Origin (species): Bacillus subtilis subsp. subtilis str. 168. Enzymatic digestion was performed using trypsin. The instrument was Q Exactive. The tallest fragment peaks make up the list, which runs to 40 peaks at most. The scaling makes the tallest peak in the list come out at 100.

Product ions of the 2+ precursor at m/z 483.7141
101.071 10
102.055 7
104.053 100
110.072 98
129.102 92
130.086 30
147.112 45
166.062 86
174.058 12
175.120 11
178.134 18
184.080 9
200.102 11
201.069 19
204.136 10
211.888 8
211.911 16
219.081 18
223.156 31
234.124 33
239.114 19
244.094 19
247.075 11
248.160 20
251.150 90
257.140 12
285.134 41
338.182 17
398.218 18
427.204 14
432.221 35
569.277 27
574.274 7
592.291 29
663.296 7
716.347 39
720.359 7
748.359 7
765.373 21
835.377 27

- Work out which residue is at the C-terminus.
  Lysine [K].

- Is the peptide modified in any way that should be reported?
  The answer is no.

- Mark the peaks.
  104.053 is immonium M, 129.102 is y1-H2O, 147.112 is y1, 130.086 is y1-NH3, 592.291 is y5, 835.377 is y7, 248.160 is y2, 219.081 is a2, 247.075 is b2, 101.071 is immonium Q, 720.359 is y6, 574.274 is y5-H2O, 102.055 is immonium E

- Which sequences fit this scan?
  1. MDQTNETK, probability 99%

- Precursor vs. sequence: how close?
  Calculation gives m/z 483.7135, hence an error of +1.3 ppm.